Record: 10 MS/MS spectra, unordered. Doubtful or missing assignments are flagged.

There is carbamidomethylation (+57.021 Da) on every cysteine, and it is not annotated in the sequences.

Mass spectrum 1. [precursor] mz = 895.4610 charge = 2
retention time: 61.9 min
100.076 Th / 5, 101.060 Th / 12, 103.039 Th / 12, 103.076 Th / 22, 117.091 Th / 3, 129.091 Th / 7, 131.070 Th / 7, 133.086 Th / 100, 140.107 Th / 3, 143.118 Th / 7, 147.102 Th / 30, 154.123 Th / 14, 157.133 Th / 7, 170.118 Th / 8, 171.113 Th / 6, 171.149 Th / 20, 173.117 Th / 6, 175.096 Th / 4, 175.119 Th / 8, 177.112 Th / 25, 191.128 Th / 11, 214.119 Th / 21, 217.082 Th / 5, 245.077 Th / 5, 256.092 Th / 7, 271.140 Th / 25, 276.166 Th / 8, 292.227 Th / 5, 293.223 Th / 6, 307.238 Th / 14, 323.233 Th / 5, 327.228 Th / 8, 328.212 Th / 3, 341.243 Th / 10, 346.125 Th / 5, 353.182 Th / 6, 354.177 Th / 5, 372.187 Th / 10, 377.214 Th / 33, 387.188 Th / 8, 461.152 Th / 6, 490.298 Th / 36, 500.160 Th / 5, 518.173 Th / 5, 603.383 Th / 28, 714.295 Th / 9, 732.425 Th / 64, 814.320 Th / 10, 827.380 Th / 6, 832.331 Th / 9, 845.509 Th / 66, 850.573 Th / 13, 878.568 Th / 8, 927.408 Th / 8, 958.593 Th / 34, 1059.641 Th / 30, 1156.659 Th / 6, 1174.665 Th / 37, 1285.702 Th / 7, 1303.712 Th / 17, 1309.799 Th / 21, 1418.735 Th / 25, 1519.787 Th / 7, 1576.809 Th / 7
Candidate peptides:
* [+43.0058]-GLGTDEDTLIEILTTR, probability 0.85
Mods: carbamylation on the N-terminus; Precursor error: -1.7 ppm; Backbone bonds with an ion: 14 of 15; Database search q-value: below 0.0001; Taxon: Mus musculus
Fragment matches: {"LG-CO internal": 143.12, "LG internal": 171.11, "y1": 175.12, "b2": 214.12, "TD internal": 217.08, "DE internal": 245.08, "b3": 271.14, "y2": 276.17, "TDE internal": 346.13, "b4-H2O": 354.18, "b4": 372.19, "y3": 377.21, "LGTD internal": 387.19, "TDED internal": 461.15, "y4": 490.30, "y5": 603.38, "y6": 732.43, "b8-H2O": 814.32, "b8": 832.33, "y7": 845.51, "b9-H2O": 927.41, "y8": 958.59, "y9": 1059.64, "y10-H2O": 1156.66, "y10": 1174.67, "y11-H2O": 1285.70, "y11": 1303.71, "y12": 1418.74, "y13": 1519.79, "y14": 1576.81}

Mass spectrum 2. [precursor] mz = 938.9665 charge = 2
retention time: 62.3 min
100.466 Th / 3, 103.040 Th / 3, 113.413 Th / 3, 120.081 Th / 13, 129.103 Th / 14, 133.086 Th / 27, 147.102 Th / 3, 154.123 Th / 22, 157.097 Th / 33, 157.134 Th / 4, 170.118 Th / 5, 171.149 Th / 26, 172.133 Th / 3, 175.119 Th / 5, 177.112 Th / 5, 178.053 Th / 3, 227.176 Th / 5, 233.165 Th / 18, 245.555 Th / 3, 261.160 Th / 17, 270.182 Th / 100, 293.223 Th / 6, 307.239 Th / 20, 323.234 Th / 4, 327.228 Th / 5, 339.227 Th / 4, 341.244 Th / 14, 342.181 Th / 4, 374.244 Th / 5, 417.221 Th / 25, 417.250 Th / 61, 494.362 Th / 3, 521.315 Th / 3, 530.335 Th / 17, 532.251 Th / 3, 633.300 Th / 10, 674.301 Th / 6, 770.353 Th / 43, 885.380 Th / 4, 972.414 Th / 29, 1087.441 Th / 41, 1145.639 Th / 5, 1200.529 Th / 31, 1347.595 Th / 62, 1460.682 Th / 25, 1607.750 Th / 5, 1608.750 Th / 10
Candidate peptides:
* [+43.0058]-ILFIFIDSDHTDNQR, probability 0.90
Mods: carbamylation on the N-terminus; Precursor error: +3.7 ppm; Backbone bonds with an ion: 13 of 14; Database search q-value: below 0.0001; Taxon: Mus musculus
Fragment matches: {"imm. F": 120.08, "a1": 129.10, "b1": 157.10, "y1": 175.12, "LF-CO internal": 233.17, "LF internal": 261.16, "b2": 270.18, "LFI internal": 374.24, "y3": 417.22, "b3": 417.25, "LFIF internal": 521.32, "b4": 530.34, "y4": 532.25, "y5": 633.30, "y11++": 674.30, "y6": 770.35, "y7": 885.38, "y8": 972.41, "y9": 1087.44, "y10": 1200.53, "y11": 1347.60, "y13": 1607.75, "y13 isotope": 1608.75}

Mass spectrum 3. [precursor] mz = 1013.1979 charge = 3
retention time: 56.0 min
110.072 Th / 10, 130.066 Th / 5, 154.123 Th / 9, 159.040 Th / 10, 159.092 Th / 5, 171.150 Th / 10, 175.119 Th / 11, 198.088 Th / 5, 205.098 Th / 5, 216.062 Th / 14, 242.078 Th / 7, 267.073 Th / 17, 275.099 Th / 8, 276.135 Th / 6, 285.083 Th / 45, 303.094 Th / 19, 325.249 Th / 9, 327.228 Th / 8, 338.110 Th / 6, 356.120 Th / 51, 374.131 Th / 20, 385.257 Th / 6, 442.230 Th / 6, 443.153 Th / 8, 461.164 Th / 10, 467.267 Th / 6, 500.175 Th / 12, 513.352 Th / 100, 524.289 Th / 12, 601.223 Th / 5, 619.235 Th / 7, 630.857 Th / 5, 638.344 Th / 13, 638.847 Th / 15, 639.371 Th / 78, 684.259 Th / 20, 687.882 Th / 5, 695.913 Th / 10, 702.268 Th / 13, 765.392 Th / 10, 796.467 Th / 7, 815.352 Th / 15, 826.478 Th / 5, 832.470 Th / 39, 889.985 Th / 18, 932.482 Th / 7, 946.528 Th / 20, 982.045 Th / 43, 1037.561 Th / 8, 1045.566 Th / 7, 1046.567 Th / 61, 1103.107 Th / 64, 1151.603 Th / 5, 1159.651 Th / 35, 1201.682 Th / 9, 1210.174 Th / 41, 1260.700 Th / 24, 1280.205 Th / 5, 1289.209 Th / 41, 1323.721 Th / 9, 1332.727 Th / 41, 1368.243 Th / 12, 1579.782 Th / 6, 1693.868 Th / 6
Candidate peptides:
* [+43.0058]-DGSASGTTLLEALDCILPPTRPTDKPLR, probability 0.90
Mods: carbamylation on the N-terminus; Precursor error: +5.6 ppm; Backbone bonds with an ion: 20 of 27; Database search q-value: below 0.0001; Taxon: Mus musculus
Fragment matches: {"b1": 159.04, "y1": 175.12, "b2": 216.06, "a3": 275.10, "b3-H2O": 285.08, "b3": 303.09, "b4-H2O": 356.12, "b4": 374.13, "y3": 385.26, "PTDK internal": 442.23, "b5-H2O": 443.15, "b5": 461.16, "b6-H2O": 500.18, "y4": 513.35, "b7-H2O": 601.22, "b7": 619.24, "y11-NH3++": 630.86, "y11++": 639.37, "y12++": 695.91, "b8-H2O": 702.27, "b9-H2O": 815.35, "y7": 826.48, "y14++": 832.47, "y15++": 889.99, "y16++": 946.53, "y17++": 982.05, "y18-H2O++": 1037.56, "y18++": 1046.57, "y19++": 1103.11, "y20++": 1159.65, "y21++": 1210.17, "y22++": 1260.70, "y23-H2O++": 1280.21, "y23++": 1289.21, "y24-H2O++": 1323.72, "y24++": 1332.73, "y25++": 1368.24}

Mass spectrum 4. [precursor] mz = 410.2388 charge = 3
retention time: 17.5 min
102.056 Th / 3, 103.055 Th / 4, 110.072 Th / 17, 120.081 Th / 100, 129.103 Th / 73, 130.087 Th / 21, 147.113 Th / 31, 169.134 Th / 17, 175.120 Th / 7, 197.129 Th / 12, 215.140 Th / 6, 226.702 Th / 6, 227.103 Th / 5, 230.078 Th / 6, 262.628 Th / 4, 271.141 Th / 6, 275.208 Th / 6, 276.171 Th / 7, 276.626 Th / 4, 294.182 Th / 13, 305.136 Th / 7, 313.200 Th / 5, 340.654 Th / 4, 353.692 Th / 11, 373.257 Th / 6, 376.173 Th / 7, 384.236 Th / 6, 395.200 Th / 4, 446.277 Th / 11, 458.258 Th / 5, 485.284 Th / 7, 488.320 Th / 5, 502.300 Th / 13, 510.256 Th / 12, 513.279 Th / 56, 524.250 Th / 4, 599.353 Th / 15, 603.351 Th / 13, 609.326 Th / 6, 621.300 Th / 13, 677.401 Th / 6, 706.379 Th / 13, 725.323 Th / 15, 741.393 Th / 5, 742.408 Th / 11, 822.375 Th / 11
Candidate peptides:
* [+43.0058]-LRAEIDNVKK, probability 0.85
Mods: carbamylation on the N-terminus; Precursor error: +0.8 ppm; Backbone bonds with an ion: 7 of 9; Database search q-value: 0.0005; Taxon: Homo sapiens
Fragment matches: {"imm. E": 102.06, "a1": 129.10, "y1-NH3": 130.09, "y1": 147.11, "y2": 275.21, "b2": 313.20, "b3": 384.24, "a4": 485.28, "y4": 488.32, "b4": 513.28, "y5": 603.35, "b6": 741.39}

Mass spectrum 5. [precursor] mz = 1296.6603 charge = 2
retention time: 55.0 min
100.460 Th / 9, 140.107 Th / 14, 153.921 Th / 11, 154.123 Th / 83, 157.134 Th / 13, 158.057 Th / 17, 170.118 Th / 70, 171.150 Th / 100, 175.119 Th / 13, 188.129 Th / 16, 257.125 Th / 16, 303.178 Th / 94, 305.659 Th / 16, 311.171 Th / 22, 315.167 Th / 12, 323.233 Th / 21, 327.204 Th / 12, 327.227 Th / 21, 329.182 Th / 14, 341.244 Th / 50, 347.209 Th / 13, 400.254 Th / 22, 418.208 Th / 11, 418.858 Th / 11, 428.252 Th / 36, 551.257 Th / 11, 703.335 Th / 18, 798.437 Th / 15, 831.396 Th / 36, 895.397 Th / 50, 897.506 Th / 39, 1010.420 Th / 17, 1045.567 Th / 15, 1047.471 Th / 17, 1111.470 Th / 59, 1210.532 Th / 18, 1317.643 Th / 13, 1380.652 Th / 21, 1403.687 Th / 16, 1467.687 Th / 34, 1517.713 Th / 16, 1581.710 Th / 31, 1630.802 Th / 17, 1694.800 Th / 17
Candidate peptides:
* LTNVLEQVLNSGLVTDGTM[+15.9949]ATDQR via the M+1 peak, probability 0.99
Mods: oxidation on M19; Backbone bonds with an ion: 14 of 23; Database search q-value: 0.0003; Taxon: Mus musculus
Fragment matches: {"y1": 175.12, "y2": 303.18, "b3-H2O": 311.17, "TNV internal": 315.17, "NVL internal": 327.20, "b3": 329.18, "a4": 400.25, "y3": 418.21, "b4": 428.25, "b7": 798.44, "y8-CH4SO": 831.40, "y8": 895.40, "b8": 897.51, "y9": 1010.42, "y10-CH4SO": 1047.47, "y10": 1111.47, "y11": 1210.53, "y13": 1380.65, "y14-CH4SO": 1403.69, "y14": 1467.69, "y15-CH4SO": 1517.71, "y15": 1581.71, "y16-CH4SO": 1630.80, "y16": 1694.80}

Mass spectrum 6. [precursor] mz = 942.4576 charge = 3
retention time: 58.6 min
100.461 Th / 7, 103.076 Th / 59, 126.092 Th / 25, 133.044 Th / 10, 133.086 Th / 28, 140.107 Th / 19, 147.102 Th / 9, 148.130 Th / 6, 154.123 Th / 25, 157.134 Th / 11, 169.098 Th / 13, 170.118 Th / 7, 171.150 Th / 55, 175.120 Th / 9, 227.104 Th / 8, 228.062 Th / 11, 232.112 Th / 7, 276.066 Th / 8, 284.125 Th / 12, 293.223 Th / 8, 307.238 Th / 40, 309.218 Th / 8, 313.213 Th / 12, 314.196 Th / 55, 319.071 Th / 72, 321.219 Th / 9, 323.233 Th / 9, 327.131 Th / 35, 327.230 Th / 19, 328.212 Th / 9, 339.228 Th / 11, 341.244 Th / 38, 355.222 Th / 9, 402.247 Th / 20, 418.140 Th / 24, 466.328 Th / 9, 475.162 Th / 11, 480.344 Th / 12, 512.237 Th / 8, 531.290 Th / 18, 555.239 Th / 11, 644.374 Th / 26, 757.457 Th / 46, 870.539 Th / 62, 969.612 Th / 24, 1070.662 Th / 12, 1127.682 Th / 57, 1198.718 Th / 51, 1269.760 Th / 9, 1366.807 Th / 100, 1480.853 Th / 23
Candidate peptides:
* [+43.0058]-DCVGPEVENACANPAAGTVILLENLR, probability 0.80
Fragment matches: {"imm. C(cam)": 133.04, "PA internal": 169.10, "y1": 175.12, "PE internal": 227.10, "GPE internal": 284.13, "b2": 319.07, "y3": 402.25, "b3": 418.14, "b4": 475.16, "y4": 531.29, "y5": 644.37, "y6": 757.46, "y7": 870.54, "y8": 969.61, "y9": 1070.66, "y10": 1127.68, "y11": 1198.72, "y12": 1269.76, "y13": 1366.81, "y14": 1480.85}

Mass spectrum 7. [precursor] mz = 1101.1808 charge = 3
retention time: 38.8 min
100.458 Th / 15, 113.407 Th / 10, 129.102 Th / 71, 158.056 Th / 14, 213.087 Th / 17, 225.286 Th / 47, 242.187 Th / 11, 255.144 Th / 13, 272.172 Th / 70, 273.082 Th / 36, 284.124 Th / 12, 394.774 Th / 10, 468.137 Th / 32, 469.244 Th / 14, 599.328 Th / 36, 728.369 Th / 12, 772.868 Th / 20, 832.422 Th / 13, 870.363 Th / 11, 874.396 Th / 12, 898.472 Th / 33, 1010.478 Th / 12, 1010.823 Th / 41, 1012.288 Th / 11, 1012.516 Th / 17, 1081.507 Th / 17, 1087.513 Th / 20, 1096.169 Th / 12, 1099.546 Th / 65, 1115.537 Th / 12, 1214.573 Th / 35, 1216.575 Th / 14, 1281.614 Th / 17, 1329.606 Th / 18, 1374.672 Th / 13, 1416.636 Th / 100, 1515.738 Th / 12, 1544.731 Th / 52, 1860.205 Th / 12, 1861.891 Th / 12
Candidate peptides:
* [+43.0058]-NDPDAGKEFEQIEQLKSDDSNGIENNVPR, probability 0.40
Fragment matches: {"b1": 158.06, "DP internal": 213.09, "LK internal": 242.19, "y2-NH3": 255.14, "y2": 272.17, "b2": 273.08, "PDA internal": 284.12, "b4-NH3": 468.14, "PDAGK internal": 469.24, "y5": 599.33, "y6": 728.37, "y14++": 772.87, "b8": 870.36, "y8": 898.47, "y9": 1012.52, "y10": 1099.55, "y11": 1214.57, "y21++": 1216.58, "y12": 1329.61, "y13": 1416.64, "y14": 1544.73}

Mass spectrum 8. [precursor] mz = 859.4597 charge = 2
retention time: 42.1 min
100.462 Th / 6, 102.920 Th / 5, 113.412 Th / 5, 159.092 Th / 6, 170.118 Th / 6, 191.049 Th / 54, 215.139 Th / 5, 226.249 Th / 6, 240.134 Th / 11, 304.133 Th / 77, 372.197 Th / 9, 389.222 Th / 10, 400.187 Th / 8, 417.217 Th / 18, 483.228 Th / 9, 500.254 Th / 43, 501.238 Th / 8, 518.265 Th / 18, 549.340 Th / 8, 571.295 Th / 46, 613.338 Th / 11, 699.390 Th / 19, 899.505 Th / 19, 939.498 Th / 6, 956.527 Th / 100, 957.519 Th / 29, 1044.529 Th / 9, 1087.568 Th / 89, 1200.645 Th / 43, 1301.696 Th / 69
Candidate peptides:
* [+43.0058]-M[+15.9949]LITIMGTVKPNANR, probability 0.90
Mods: carbamylation on the N-terminus and oxidation on M1; Precursor error: +1.9 ppm; Backbone bonds with an ion: 9 of 14; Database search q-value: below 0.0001; Taxon: Mus musculus
Fragment matches: {"b1": 191.05, "IT internal": 215.14, "b2-CH4SO": 240.13, "b2": 304.13, "a3": 389.22, "b3": 417.22, "b4-H2O": 500.25, "b4": 518.27, "y5": 571.30, "b5-H2O": 613.34, "y6": 699.39, "y8": 899.51, "y9-NH3": 939.50, "y9": 956.53, "y10": 1087.57, "y11": 1200.65, "y12": 1301.70}

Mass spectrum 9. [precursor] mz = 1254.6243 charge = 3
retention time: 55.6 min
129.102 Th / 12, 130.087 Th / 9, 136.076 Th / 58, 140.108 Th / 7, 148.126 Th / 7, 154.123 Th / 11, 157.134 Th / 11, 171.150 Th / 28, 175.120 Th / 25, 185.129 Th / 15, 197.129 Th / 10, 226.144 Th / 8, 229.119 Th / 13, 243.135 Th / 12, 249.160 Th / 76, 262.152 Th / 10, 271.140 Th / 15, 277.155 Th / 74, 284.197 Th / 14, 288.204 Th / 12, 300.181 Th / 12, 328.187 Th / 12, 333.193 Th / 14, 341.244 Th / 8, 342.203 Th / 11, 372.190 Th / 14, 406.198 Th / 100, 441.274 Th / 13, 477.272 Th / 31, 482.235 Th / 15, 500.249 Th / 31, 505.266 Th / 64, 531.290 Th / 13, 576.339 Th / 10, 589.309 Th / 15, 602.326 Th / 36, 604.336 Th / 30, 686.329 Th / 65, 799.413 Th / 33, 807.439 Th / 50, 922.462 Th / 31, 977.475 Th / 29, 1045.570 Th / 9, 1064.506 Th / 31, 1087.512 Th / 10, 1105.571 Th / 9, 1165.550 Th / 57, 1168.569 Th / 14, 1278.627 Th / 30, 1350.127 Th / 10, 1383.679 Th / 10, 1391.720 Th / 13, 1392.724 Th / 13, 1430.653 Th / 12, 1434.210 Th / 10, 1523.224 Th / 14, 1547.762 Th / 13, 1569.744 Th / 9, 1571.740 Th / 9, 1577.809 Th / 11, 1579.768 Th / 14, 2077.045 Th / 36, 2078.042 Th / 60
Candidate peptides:
* YLEVVLN[+0.9840]TLQQASQAQVDKSDFDM[+15.9949]VDYLNELR, probability 0.35
* YLEVVLNTLQQASQAQVDKSDFDM[+15.9949]VDYLNELR via the M+1 peak, probability 0.30
* YLEVVLNTLQQASQ[+0.9840]AQVDKSDFDM[+15.9949]VDYLNELR, probability 0.05
* YLEVVLNTLQ[+0.9840]QASQAQVDKSDFDM[+15.9949]VDYLNELR, probability 0.05
A deamidated peptide is hard to tell from a heavier isotope of the unmodified one.
Taxon: Mus musculus
Fragment matches under the best match: {"imm. Y": 136.08, "y1": 175.12, "EV internal": 229.12, "LE internal": 243.14, "a2": 249.16, "b2": 277.16, "y2": 288.20, "EVV internal": 328.19, "LEV internal": 342.20, "b3": 406.20, "LEVV internal": 441.27, "a4": 477.27, "b4": 505.27, "y4": 531.29, "a5": 576.34, "b5": 604.34, "y6": 807.44, "y7": 922.46, "y18++": 1087.51, "y9": 1168.57, "y23-NH3++": 1350.13, "y11": 1430.65, "y26++": 1523.22, "y27-CH4SO++": 1547.76, "y27++": 1579.77}

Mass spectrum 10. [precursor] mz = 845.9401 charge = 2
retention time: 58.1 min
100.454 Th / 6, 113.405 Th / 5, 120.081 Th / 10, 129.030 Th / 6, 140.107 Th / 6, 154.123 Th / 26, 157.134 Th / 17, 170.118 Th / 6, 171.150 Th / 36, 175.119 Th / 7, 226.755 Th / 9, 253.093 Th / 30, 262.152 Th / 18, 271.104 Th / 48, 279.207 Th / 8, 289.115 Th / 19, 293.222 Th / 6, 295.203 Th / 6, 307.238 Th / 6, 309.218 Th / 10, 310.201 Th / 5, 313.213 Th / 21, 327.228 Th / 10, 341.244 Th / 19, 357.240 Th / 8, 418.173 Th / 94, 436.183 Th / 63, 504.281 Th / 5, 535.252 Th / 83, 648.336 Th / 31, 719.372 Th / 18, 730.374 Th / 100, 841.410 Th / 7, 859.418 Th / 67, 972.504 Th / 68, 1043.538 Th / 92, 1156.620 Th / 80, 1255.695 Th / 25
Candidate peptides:
* [+43.0058]-ASSFVLALEPELESR, probability 0.90
Mods: carbamylation on the N-terminus; Precursor error: +4.9 ppm; Backbone bonds with an ion: 10 of 14; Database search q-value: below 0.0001; Taxon: Mus musculus
Fragment matches: {"imm. F": 120.08, "y1": 175.12, "y2": 262.15, "b3-H2O": 271.10, "b3": 289.12, "b4-H2O": 418.17, "b4": 436.18, "y4": 504.28, "b5": 535.25, "b6": 648.34, "b7": 719.37, "y6": 730.37, "y7-H2O": 841.41, "y7": 859.42, "y8": 972.50, "y9": 1043.54, "y10": 1156.62, "y11": 1255.70}

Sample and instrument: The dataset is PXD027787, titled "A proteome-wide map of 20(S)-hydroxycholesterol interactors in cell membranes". Species sampled: Mus musculus. Biotinylated probe pulldowns from NIH3T3 cell lysates; on-bead reduction, alkylation and trypsin digestion; C18 stage-tip desalting; TMT6/TMT10 labelling or label-free; Orbitrap Eclipse with real-time search and Q Exactive HF. Experimental condition: strain: NIH3T3; material: cell lysate; extract: biotinylated 20(S)-hydroxycholesterol probe pulldown. Protein cleavage by trypsin. The experiment used HCD for fragmentation.